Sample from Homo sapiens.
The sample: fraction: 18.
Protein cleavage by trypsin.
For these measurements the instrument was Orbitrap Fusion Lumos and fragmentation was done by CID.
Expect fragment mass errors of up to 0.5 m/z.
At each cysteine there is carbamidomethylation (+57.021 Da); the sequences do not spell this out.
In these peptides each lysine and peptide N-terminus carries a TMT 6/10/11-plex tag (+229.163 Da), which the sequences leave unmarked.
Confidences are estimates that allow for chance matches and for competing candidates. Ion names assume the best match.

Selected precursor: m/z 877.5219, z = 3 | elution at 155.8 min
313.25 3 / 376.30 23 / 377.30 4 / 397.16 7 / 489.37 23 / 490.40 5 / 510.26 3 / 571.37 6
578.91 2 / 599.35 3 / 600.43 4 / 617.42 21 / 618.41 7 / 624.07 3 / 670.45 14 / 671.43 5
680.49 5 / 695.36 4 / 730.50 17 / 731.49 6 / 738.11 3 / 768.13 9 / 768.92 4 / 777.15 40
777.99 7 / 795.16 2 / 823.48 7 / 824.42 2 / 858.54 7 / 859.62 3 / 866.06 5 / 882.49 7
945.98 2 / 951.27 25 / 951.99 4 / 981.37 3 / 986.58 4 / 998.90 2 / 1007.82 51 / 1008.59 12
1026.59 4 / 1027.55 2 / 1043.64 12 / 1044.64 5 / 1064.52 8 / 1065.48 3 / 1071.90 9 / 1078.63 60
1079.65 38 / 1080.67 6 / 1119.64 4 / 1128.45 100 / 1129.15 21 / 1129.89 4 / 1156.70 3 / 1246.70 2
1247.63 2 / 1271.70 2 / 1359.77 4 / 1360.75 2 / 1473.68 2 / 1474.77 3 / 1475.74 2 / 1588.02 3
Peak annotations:
1128.45	b19++
1078.63	b8
1007.82	b17++
777.15	y12++
1079.65	b8 13C
951.27	b16++
376.30	y1
489.37	y2
617.42	y3
730.50	y4
670.45	b4
1043.64	y7
768.13	y12-H2O++
1071.90	b18++
858.54	y5
882.49	b6
618.41	y3 13C
571.37	b3
731.49	y4 13C
490.40	y2 13C
1044.64	y7 13C
680.49	b11++
866.06	y14-H2O++
600.43	y3-NH3
986.58	y6
377.30	y1 13C
1026.59	y7-NH3
1359.77	b11
1588.02	b13
1474.77	b12
738.11	b12++
624.07	b10++
859.62	y5 13C
1156.70	y8
1475.74	b12 13C
1027.55	y7-NH3 13C
1271.70	y9
1246.70	b10
578.91	y8++
1247.63	b10 13C
1360.75	b11 13C
Proposed sequence: LIDVPDPVPALDLGQQLQLK
Conf.: 0.99
Mods: only the fixed ones
Precursor mass error: -0.8 ppm
Explained intensity: 82%
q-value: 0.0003